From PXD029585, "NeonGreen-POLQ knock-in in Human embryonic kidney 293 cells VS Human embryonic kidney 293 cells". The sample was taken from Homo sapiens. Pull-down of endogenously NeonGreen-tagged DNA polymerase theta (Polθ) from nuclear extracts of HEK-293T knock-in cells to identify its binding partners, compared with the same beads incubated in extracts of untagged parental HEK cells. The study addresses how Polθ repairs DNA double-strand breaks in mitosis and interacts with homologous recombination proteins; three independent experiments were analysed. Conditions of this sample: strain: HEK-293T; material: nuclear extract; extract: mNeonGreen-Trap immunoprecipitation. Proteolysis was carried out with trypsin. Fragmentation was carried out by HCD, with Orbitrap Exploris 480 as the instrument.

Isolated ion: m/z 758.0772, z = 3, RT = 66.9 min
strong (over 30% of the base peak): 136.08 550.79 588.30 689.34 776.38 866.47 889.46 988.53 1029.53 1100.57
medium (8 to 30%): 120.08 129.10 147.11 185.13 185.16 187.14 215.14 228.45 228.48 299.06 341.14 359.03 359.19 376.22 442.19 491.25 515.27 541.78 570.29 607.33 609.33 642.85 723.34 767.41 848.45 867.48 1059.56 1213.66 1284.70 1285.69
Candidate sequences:
#1 TLTGHVGTVYALAVISTPDQTK (confidence 0.99)
PTMs: none
Mass error: -0.6 ppm
Share of listed intensity explained: 88%
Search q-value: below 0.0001
Protein match: E3 ubiquitin-protein ligase TRAF7 (TRAF7, Q6Q0C0)
Location: 594-615
Neutral mass: 2271.210 Da
Order not shown by the fragments: T1-L2, T3-V6, G7-T8, Q20-T21
What each peak is: 1100.57 b11 | 588.30 y5 | 776.38 y7 | 136.08 imm. Y | 889.46 y8 | 550.79 b11^2 | 866.47 b9 | 988.53 y9 | 689.34 y6 | 1029.53 b10 | 515.27 b10^2 | 1059.56 y10 | 541.78 b11-H2O^2 | 1284.70 b13 | 129.10 y1-H2O | 1213.66 b12 | 607.33 b12^2 | 341.14 internal PDQ | 376.22 y3 | 187.14 a2 | 848.45 b9-H2O | 185.13 internal AL | 642.85 b13^2 | 609.33 b6 | 147.11 y1 | 442.19 internal TPDQ | 491.25 y4 | 570.29 y5-H2O | 767.41 b8 | 359.19 y3-NH3 | 215.14 b2